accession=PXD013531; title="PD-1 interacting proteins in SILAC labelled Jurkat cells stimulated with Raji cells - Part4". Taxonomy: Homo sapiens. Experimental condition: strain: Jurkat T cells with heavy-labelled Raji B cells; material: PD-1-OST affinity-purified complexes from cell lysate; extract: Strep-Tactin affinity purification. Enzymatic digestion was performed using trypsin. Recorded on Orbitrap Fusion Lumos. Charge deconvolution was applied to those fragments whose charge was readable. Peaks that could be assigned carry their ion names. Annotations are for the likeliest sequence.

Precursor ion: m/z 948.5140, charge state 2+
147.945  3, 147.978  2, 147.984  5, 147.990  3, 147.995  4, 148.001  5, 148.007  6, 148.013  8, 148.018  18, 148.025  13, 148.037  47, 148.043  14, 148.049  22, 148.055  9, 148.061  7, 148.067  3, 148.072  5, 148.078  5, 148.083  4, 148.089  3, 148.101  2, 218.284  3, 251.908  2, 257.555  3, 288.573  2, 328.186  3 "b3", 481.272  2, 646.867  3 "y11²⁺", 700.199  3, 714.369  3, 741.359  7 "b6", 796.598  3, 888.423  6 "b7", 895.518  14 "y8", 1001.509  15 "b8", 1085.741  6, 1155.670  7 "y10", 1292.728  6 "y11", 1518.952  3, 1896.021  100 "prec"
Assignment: VLDFEHFLPMLQTVAK[Label:13C(6)15N(2)]
Probability: 0.80
Precursor neutral mass: 1895.013 Da